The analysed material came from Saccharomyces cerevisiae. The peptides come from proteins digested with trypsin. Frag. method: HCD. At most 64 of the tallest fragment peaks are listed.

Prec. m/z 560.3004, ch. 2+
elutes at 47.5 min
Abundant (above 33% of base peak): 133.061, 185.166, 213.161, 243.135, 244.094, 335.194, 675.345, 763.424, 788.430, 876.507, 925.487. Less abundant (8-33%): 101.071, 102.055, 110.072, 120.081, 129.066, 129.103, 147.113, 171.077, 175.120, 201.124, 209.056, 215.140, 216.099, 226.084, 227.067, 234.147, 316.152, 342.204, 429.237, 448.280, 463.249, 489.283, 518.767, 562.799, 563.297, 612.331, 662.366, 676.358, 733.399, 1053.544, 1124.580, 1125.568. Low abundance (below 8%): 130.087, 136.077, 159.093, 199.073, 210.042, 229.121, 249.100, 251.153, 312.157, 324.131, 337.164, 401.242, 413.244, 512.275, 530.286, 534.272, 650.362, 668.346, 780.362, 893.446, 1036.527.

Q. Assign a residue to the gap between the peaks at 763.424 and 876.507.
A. The residue mass of leucine or isoleucine (L/I) is 113.084, which matches the gap of 113.083.

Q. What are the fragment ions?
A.
ion	m/z
y1 +K	147.113
y2 +S	234.147
y3 +T	335.194
y4 +I	448.280
y7 +SDL	763.424
y8 +I	876.507
b2 +DQ	244.094
y1-H2O	129.103
y1-NH3	130.087
b2-H2O	226.084
b2-NH3	227.067
a2	216.099
int ISD	316.152
int DLI	342.204
int ISDL	429.237
immonium Q	101.071

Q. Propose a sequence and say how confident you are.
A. DQISDLITSK
Reliability: high

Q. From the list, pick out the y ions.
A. y1, y2, y3, y4, y7 and y8.

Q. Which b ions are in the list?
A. b2.

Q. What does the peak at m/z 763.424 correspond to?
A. The peak at m/z 763.424 comes from y7, that is, the last 7 residues (SDLITSK), charge 1+.

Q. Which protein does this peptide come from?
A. Kynurenine 3-monooxygenase (BNA4, P38169), residues 250 to 259.